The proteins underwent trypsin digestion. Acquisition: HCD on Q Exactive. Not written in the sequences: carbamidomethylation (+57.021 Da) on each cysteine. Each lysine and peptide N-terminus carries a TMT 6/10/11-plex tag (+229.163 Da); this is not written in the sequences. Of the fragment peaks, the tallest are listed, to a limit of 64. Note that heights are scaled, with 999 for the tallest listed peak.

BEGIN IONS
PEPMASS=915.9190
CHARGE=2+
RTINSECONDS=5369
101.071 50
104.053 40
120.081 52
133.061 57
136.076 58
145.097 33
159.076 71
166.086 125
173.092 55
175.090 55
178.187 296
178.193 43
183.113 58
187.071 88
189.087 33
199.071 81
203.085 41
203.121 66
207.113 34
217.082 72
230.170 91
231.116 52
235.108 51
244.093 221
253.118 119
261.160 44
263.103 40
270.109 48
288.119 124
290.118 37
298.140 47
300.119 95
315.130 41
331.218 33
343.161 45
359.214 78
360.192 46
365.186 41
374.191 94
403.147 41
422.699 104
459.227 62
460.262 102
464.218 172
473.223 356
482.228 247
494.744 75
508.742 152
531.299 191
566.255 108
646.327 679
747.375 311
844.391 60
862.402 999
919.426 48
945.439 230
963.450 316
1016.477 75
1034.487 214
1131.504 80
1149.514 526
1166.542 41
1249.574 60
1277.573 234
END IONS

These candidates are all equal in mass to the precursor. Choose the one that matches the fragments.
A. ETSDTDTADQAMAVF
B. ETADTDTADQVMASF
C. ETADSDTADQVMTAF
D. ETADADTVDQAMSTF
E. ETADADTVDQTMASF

B

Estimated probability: 99%
Ion assignments:
166.086	y1
253.118	y2
359.214	b1
460.262	b2
531.299	b3
646.327	b4
747.375	b5
862.402	b6
963.450	b7
1034.487	b8
1149.514	b9
1277.573	b10
235.108	y2-H2O
844.391	b6-H2O
945.439	b7-H2O
1016.477	b8-H2O
1131.504	b9-H2O
331.218	a1
1249.574	a10
145.097	TA-CO internal
159.076	AS internal
173.092	TA internal
175.090	MA-CO internal
187.071	AD internal
189.087	DT-CO internal
199.071	DT-H2O internal
203.085	MA internal
203.121	VM-CO internal
217.082	DT internal
231.116	VM internal
244.093	DQ internal
270.109	TAD-H2O internal
288.119	TAD internal
290.118	MAS internal
315.130	ADQ internal
343.161	DQV internal
403.147	ADTD internal
101.071	Imm-Q
104.053	Imm-M
120.081	Imm-F
230.170	tag ion